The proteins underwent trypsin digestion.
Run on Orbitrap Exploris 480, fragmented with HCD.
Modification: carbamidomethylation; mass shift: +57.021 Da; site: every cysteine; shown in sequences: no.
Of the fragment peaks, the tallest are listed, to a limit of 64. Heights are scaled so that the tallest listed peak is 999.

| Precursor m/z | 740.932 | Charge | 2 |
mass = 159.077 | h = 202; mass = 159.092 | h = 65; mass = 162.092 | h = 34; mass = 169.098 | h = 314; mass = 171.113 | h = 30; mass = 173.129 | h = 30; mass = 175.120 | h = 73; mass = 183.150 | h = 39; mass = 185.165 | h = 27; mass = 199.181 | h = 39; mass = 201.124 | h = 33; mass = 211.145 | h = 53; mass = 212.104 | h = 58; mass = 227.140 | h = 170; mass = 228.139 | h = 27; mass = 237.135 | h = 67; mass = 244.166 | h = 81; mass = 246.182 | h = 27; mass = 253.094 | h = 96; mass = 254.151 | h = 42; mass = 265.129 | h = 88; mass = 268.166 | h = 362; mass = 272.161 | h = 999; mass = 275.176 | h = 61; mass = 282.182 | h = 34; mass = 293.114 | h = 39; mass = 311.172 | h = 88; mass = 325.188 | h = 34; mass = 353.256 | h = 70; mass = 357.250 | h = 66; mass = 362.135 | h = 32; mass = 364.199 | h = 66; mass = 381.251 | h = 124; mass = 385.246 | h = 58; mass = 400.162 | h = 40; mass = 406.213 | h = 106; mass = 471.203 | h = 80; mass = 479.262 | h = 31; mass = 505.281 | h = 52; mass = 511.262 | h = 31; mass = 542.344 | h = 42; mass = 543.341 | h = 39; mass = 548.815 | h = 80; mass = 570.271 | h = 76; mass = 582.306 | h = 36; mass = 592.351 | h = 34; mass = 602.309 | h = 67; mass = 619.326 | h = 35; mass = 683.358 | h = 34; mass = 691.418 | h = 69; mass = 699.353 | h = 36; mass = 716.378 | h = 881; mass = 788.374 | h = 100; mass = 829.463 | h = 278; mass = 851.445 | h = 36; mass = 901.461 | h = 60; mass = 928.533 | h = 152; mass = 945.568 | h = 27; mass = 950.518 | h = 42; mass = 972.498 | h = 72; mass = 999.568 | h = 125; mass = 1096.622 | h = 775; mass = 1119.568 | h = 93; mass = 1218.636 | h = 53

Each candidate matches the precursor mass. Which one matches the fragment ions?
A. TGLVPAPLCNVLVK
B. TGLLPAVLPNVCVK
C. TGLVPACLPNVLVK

Candidate B. How many b and y ions match? 3 for A, 13 for B and 4 for C.

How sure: 0.99
Explained peaks:
246.182: y2 +VK
406.213: y3 +C
505.281: y4 +V
619.326: y5 +N
716.378: y6 +P
829.463: y7 +L
928.533: y8 +V
999.568: y9 +A
1096.622: y10 +P
548.815: y10++
159.077: b2 +TG
272.161: b3 +L
385.246: b4 +L
699.353: y6-NH3
254.151: b3-H2O
244.166: a3
357.250: a4
169.098: PA internal
171.113: GL internal
183.150: LP-CO internal
211.145: LP internal
212.104: PN internal
268.166: PAV internal
282.182: LPA internal
311.172: PNV internal
325.188: LPN internal
381.251: GLLP internal
471.203: PNVC internal
570.271: PNVCV internal
592.351: PAVLPN internal